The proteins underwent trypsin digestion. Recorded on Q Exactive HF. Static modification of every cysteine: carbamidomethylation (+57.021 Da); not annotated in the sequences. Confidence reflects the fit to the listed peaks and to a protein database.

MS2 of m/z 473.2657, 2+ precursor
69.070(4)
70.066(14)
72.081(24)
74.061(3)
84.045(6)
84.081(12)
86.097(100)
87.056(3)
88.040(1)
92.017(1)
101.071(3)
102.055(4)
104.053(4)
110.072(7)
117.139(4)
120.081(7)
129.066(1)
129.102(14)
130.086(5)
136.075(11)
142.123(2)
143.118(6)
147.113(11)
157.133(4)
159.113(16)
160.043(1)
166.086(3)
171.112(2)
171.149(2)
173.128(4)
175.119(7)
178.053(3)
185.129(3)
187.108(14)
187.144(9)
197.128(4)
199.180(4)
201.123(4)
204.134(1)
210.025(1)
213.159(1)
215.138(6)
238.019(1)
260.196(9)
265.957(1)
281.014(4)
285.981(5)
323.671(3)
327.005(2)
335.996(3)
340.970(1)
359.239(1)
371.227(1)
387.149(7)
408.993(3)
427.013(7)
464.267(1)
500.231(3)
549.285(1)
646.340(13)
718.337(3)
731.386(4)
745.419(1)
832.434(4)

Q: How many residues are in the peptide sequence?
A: Number of residues: 9.

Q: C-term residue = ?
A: Lysine, symbol K.

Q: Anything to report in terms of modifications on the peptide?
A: No, nothing to report.

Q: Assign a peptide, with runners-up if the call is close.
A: {"SVIPSSDIK": 0.98}

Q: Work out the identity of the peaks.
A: 70.07 (imm P), 72.08 (imm V), 84.08 (imm K-NH3), 86.10 (imm L/I), 88.04 (imm D), 129.10 (y1-H2O), 130.09 (y1-NH3), 147.11 (y1), 159.11 (a2), 187.11 (b2), 213.16 (internal VI), 260.20 (y2), 323.67 (y6 2+), 387.15 (internal PSSD), 500.23 (internal PSSDI), 549.29 (y5), 646.34 (y6)

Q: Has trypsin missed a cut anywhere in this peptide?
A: The peptide contains none.

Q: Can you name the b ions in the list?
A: b2.